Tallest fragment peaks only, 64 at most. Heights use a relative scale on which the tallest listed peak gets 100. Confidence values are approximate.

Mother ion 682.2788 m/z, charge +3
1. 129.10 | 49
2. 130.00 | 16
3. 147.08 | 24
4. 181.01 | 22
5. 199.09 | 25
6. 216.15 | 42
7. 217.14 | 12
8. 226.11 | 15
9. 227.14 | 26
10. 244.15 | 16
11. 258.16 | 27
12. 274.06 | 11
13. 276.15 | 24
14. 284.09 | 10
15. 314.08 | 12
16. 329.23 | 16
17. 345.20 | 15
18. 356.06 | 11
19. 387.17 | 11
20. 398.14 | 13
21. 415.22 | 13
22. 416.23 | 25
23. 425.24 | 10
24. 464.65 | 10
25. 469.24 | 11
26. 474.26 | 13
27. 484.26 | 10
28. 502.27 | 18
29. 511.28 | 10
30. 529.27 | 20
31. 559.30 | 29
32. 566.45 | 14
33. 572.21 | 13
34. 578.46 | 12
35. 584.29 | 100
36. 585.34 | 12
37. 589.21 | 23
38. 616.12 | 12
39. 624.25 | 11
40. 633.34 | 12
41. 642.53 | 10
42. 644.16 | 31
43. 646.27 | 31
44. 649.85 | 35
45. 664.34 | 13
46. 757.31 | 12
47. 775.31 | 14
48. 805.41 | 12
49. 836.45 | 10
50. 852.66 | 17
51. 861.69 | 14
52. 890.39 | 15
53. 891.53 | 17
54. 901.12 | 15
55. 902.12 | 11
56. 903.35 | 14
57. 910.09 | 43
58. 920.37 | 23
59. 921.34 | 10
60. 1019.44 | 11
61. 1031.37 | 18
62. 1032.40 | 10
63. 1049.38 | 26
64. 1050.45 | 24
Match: KPESS[Phospho]KDSSEDESGPEEK (confidence 60%) / KPES[Phospho]SKDSSEDESGPEEK (confidence 20%) / KPESSKDS[Phospho]SEDESGPEEK (confidence 10%) / KPESSKDSS[Phospho]EDESGPEEK (confidence 10%)
Positional isomers that this scan does not fully resolve.
From protein: ADP-ribose glycohydrolase MACROD2 (Macrod2, Q3UYG8)
Organism: Mus musculus
Fragment matches (first sequence): y1 (147.08), y2 (276.15), y4 (502.27), y5 (559.30), y6 (646.27), y7 (775.31), y8 (890.39), y9 (1019.44), b2 (226.11), b10++ (578.46), y1-H2O (129.10), y2-H2O (258.16), y3-H2O (387.17), y4-H2O (484.26), y7-H2O (757.31), b4-NH3 (425.24), b5-H3PO4 (511.28), b16-H3PO4++ (836.45), b17-H3PO4++ (901.12), y17-H3PO4++ or y16++ (910.09), prec-H3PO4+++ (649.85)

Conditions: This one is from Mus musculus. Acquisition was done on Orbitrap Fusion Lumos. Fragment tolerance: 0.5 m/z.